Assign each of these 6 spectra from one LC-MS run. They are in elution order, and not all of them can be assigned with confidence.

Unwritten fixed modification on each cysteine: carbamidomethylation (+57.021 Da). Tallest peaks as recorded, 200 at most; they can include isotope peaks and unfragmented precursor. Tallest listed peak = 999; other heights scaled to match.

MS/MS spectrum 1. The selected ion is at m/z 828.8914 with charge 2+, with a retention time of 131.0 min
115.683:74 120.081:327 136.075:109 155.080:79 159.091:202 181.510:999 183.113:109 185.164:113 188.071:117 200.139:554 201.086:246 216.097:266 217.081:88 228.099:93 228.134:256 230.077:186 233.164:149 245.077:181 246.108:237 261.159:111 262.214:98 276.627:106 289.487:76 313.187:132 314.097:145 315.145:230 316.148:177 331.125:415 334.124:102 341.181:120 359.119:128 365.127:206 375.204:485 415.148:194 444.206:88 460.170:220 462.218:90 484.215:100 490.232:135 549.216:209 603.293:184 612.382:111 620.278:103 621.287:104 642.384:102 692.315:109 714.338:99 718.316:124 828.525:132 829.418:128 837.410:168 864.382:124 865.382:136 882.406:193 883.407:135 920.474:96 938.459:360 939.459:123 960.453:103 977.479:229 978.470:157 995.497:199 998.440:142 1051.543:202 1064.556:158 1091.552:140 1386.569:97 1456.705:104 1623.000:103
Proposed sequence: SGTIFDNFLITNDEA (fairly confident)
Mods: none
Specificity: one end was not made by the enzyme
Residues whose order the peaks leave open: S1-T3, I4-D6, N7-F8, T11-N12, D13-A15
Peak identities: imm. F at 120.081; y2-H2O at 201.086; b3-H2O at 228.099; b3 at 246.108; int(TND) at 331.125; y3 at 334.124; b4-H2O at 341.181; int(NDE) at 359.119; int(NFL) at 375.204; int(ITND) at 444.206; int(TNDE) at 460.170; int(IFDN) at 490.232; y5 at 549.216; b6 at 621.287; b8-H2O at 864.382; b8-NH3 at 865.382; b8 at 882.406; b8 isotope at 883.407; b9-H2O at 977.479; b10-NH3 at 1091.552

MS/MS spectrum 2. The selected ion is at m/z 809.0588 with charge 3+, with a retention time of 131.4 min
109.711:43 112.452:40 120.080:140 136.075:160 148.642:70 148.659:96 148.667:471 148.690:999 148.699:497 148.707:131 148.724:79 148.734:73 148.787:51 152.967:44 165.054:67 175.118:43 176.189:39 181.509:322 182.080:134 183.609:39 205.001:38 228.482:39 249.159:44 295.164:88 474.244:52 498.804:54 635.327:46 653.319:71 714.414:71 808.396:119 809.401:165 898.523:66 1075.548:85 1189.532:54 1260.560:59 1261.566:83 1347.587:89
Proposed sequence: MKFDIFEDYASPTTAAQTLLY (fairly confident)
Mods: none
Specificity: one end was not made by the enzyme
Residues whose order the peaks leave open: M1-I5, F6-Y9, P12-L19
Peak identities: imm. F at 120.080; imm. Y at 136.075; y1 at 182.080; y2 at 295.164; b5 at 635.327; b9 at 1189.532; b10 at 1260.560; b10 isotope at 1261.566; b11 at 1347.587

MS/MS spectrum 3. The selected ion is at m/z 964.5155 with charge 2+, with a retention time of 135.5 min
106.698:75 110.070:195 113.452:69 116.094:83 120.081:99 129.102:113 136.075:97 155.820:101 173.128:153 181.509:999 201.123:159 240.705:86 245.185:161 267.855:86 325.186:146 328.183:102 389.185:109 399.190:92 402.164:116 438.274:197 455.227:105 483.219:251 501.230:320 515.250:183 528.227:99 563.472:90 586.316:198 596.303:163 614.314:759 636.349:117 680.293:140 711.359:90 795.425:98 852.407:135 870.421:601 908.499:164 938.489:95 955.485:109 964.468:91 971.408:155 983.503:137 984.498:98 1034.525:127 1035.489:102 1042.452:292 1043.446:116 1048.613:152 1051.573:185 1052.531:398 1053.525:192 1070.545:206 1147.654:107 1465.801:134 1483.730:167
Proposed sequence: VGSAADIPINISETDLSLL (fairly confident)
Mods: none
Specificity: one end was not made by the enzyme
Residues whose order the peaks leave open: V1-D6, I9-N10, S12-D15, L16-S17
Peak identities: a2 at 129.102; y2 at 245.185; int(PIN) at 325.186; b6-H2O at 483.219; b6 at 501.230; a7 at 586.316; b7-H2O at 596.303; b7 at 614.314; b8 at 711.359; b10 at 938.489; b11 at 1051.573; b15 at 1483.730

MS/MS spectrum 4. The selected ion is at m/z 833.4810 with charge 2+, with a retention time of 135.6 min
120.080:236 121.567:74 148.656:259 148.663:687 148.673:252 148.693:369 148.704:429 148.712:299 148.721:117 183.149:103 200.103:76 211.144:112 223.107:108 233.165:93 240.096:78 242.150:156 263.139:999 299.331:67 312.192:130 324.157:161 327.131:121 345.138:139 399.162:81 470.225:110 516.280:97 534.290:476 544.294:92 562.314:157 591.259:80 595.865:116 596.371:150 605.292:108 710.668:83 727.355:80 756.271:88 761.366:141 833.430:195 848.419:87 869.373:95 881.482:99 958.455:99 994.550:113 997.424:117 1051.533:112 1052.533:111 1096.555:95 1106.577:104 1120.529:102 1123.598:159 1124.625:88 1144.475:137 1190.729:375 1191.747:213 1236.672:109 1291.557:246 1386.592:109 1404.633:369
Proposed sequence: LQLNGNLQLELAQVL (leaning)
Peak identities: b2 at 242.150; b8 at 881.482; b9 at 994.550; b10-NH3 at 1106.577; b10 at 1123.598; b11 at 1236.672

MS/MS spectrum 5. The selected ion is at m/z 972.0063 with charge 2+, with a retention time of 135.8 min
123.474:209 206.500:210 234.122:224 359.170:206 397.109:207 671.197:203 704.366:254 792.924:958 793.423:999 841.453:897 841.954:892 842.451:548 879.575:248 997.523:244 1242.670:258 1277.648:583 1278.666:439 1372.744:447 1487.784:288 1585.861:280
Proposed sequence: NFPPPLPALYELWETR (fairly confident)
Mods: none
Specificity: one end was not made by the enzyme
Residues whose order the peaks leave open: N1-F2, P5-L6, P7-E11, L12-R16
Peak identities: a2 at 234.122; b3 at 359.170; y5 at 704.366; y13 2+ at 792.924; y13 2+ isotope at 793.423; y14 2+ at 841.453; y14 2+ isotope at 841.954; y14 2+ 2nd isotope at 842.451; y10 at 1277.648; y12 at 1487.784

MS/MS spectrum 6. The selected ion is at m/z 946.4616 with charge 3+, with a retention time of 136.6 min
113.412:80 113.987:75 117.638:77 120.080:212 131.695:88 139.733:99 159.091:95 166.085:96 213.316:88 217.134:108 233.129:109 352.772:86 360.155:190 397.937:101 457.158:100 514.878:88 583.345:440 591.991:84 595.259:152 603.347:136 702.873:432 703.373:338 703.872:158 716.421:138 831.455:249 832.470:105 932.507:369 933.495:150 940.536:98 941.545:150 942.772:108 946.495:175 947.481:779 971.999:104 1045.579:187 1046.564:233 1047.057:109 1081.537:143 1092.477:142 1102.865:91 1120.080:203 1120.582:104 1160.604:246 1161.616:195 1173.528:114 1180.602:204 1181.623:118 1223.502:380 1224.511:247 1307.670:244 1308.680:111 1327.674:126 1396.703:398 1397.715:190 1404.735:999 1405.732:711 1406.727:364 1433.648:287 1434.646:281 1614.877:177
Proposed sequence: PYWEKDDASMPLPFDLTDIVSELR (fairly confident)
Mods: none
Residues whose order the peaks leave open: P1-S9, P11-L12, V20-R24
Peak identities: imm. F at 120.080; imm. W at 159.091; a2 at 233.129; int(PFD) at 360.155; y5 at 603.347; y12 2+ at 702.873; y12 2+ isotope at 703.373; y12 2+ 2nd isotope at 703.872; y6 at 716.421; y7 at 831.455; y8 at 932.507; y9 at 1045.579; b9 at 1092.477; y10 at 1160.604; y10 isotope at 1161.616; b10 at 1223.502; b10 isotope at 1224.511; y11 at 1307.670; y11 isotope at 1308.680; y12 at 1404.735; y12 isotope at 1405.732; y12 2nd isotope at 1406.727; b12 at 1433.648; b12 isotope at 1434.646; y14 at 1614.877

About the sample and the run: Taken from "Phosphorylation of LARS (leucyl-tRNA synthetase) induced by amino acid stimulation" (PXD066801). Sample from Homo sapiens. The study asks which post-translational modifications leucyl-tRNA synthetase (LARS) acquires when cells are stimulated with amino acids, linked to its lysosomal, mTORC1-activating role. FLAG-tagged LARS expressed in HEK293T cells was affinity-purified after 24 h amino acid starvation or after 1 h amino acid restimulation, and the LARS gel band was analysed for phosphorylation. The sample: strain: HEK293T; material: cells; genotype: overexpression of FLAG-tagged LARS; extract: anti-FLAG affinity purification, in-gel digest of LARS band. Proteolysis: trypsin. Instrument of acquisition: Orbitrap Eclipse.